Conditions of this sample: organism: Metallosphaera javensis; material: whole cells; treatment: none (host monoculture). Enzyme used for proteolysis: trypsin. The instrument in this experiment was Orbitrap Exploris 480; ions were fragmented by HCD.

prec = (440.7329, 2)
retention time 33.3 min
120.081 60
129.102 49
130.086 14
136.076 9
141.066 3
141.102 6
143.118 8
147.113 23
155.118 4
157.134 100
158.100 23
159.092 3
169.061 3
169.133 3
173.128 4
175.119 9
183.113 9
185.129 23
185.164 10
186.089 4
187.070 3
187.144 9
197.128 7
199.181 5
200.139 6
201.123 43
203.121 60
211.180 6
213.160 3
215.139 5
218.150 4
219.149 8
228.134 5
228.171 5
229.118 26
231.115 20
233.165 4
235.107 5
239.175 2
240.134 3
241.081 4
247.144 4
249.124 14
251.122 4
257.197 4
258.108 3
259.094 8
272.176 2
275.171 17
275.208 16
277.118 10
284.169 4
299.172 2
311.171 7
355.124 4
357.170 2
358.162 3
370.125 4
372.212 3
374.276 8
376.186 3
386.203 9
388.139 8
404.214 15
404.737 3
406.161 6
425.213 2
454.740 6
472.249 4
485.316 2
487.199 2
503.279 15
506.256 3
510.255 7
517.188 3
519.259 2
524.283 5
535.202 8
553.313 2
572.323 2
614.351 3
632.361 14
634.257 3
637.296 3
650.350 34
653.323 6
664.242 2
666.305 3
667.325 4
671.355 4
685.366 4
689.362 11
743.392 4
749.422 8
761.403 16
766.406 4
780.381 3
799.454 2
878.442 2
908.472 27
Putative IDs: {"MVFVEGAK": 0.99}
Chemical formula: C40H65N9O11S
Monoisotopic mass: 879.4524 Da
Cleavages seen: 7 of 7
Order not shown by the fragments: none
What each peak is: 120.081 immonium F | 129.102 y(1)-H2O | 130.086 y(1)-NH3 | 147.113 y(1) | 200.139 y(2)-H2O | 201.123 y(2)-NH3 | 203.121 a(2) | 218.150 y(2) | 231.115 b(2) | 258.108 internal EGA | 275.171 y(3) | 376.186 internal FVE | 386.203 y(4)-H2O | 404.214 y(4) | 503.279 y(5) | 650.350 y(6) | 749.422 y(7)
Probable second peptide in the scan: AIVEFEEEVKK [z=3] - 185.129 b(2) | 275.208 y(2) | 374.276 y(3) | 632.361 y(5) | 761.403 y(6) | 908.472 y(7)